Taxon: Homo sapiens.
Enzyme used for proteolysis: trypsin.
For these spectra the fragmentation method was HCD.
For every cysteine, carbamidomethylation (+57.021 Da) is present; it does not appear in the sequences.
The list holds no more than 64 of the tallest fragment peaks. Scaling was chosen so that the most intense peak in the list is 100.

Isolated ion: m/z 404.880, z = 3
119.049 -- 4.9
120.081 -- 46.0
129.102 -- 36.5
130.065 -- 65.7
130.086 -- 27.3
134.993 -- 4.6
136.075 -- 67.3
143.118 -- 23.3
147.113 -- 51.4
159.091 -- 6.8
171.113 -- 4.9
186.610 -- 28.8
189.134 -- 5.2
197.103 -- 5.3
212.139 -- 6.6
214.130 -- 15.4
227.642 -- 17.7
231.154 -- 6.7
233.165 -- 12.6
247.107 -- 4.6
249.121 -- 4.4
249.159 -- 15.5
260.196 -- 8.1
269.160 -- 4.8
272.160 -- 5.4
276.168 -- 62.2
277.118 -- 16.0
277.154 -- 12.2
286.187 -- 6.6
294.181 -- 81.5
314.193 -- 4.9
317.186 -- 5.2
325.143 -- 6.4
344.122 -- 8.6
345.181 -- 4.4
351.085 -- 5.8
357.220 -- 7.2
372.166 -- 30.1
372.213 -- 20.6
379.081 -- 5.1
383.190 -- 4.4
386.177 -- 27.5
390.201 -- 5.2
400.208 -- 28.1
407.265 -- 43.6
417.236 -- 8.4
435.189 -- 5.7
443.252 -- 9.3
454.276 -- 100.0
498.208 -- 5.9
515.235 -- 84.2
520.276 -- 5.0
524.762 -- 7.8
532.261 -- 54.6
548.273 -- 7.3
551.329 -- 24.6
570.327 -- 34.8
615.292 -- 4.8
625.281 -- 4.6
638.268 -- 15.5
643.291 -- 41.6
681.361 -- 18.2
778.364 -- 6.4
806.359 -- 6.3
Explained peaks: 147.113 = y1+, 294.181 = y2+, 407.265 = y3+, 570.327 = y4+, 214.130 = b2+, 400.208 = b3+, 515.235 = b4+, 643.291 = b5+, 806.359 = b6+, 129.102 = y1-H2O+, 130.086 = y1-NH3+, 276.168 = y2-H2O+, 277.154 = y2-NH3+, 681.361 = y5-NH3+, 197.103 = b2-NH3+, 498.208 = b4-NH3+, 625.281 = b5-H2O+, 372.213 = a3+, 778.364 = a6+, 120.081 = Imm-F, 136.075 = Imm-Y, 159.091 = Imm-W
Proposed peptides:
  RGWDQYLFK [probable, 90%]
Modifications: none
Monoisotopic mass: 1211.6087 Da
Share of listed intensity explained: 54%
Source protein: F-box/WD repeat-containing protein 11 (FBXW11, Q9UKB1)
Position in protein: 185-193
Protein's organism: Homo sapiens
Neutral mass: 1211.618 Da